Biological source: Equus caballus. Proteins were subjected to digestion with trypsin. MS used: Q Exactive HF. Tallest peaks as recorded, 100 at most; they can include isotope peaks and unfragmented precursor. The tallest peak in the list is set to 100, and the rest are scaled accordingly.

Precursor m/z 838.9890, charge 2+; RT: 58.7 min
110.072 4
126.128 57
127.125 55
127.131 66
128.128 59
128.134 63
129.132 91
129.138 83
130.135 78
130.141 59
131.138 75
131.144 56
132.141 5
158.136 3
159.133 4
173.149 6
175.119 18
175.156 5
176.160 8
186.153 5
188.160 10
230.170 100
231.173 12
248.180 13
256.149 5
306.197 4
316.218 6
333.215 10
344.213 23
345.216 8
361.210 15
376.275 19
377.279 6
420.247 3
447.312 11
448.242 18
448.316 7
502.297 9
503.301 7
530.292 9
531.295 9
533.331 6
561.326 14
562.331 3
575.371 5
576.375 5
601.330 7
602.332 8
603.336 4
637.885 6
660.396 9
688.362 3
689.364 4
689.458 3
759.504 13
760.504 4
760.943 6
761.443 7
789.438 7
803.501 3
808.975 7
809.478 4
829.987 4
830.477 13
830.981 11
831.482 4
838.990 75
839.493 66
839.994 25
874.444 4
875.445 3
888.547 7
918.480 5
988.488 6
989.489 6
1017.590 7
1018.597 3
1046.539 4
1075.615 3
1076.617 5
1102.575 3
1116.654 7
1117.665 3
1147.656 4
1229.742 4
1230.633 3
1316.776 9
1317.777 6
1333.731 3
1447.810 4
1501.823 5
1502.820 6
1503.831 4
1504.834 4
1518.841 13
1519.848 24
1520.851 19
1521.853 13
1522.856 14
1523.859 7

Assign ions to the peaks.
175.119 = y1 +R, 759.504 = y5, 888.547 = y6 +E, 1017.590 = y7 +E, 1116.654 = y8 +V, 1229.742 = y9 +L, 1316.776 = y10 +S, 361.210 = b1 +(+229.16)-M, 448.242 = b2 +S, 561.326 = b3 +L, 660.396 = b4 +V, 789.438 = b5 +E, 918.480 = b6 +E, 1046.539 = b8 +GA, 333.215 = a1, 420.247 = a2, 533.331 = a3, 761.443 = a5, 829.987 = parent-H2O^2, 830.477 = parent-NH3^2, 838.990 = parent^2, 230.170 = intact tag, 126.128 = tag reporter, 127.125 = tag reporter, 127.131 = tag reporter, 128.128 = tag reporter, 128.134 = tag reporter, 129.132 = tag reporter, 129.138 = tag reporter, 130.135 = tag reporter, 130.141 = tag reporter, 131.138 = tag reporter, 131.144 = tag reporter, 132.141 = tag reporter+i, 231.173 = intact tag+i, 562.331 = b3+i, 760.504 = y5+i, 830.981 = parent-NH3^2+i, 831.482 = parent-NH3^2+2i, 839.493 = parent^2+i, 839.994 = parent^2+2i, 1018.597 = y7+i, 1117.665 = y8+i, 1317.777 = y10+i

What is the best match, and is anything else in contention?
1) (+229.16)-MSLVEEGAVK(+229.16)R - 99%

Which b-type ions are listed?
b1, b2, b3, b4, b5, b6 and b8.

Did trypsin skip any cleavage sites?
1, C-terminal to K10.

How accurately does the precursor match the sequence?
Since the calculated m/z is 838.9921, the error works out to -3.7 ppm.